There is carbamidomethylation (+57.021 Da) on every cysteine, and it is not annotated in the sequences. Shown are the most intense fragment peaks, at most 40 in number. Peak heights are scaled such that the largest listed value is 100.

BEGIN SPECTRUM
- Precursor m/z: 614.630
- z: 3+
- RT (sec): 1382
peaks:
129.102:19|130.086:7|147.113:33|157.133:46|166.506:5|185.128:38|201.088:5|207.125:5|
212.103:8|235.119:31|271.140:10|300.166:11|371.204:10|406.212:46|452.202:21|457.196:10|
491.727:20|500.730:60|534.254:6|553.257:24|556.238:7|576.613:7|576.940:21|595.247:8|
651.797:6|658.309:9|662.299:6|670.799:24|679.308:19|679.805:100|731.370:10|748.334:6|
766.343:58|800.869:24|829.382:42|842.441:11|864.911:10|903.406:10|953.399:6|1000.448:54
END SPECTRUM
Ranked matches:
1. LAGK[+114.0429]GTAEPHSASDAGMK 0.99
PTMs: a diglycine remnant of ubiquitin on K4 | Formula: C75H124N24O28S | Calculated mass: 1840.8738 Da | Share of listed intensity explained: 91% | Bond coverage: 10 of 17 | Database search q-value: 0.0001 | From protein: Lysophosphatidylserine lipase ABHD12 (Abhd12, Q99LR1) | Protein positions: 42-59 | Neutral mass: 1840.868 Da
Peak assignments:
679.805	y14²⁺
500.730	y10²⁺
766.343	y8
1000.448	y10
406.212	y4
157.133	a2
829.382	y16²⁺
185.128	b2
147.113	y1
235.119	internal PH
670.799	y14-H2O²⁺
800.869	y15²⁺
553.257	y16³⁺
576.940	y17³⁺
452.202	y9²⁺
491.727	y10-H2O²⁺
679.308	y7
129.102	y1-H2O
300.166	internal GK[+114.0429]
842.441	b8
864.911	y17²⁺
371.204	internal AGK[+114.0429]
903.406	y9
595.247	internal PHSASD
130.086	y1-NH3
556.238	y11-H2O²⁺
748.334	y8-H2O
534.254	y15³⁺
207.125	internal PH-CO
201.088	internal AE

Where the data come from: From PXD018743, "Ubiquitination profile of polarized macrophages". Taxon: Mus musculus. Recorded for this sample: material: macrophages; treatment: vehicle (PBS); extract: K-ε-GG ubiquitin remnant peptide enrichment. The enzyme used for digestion was trypsin. MS2 spectra: HCD, acquired on Q Exactive.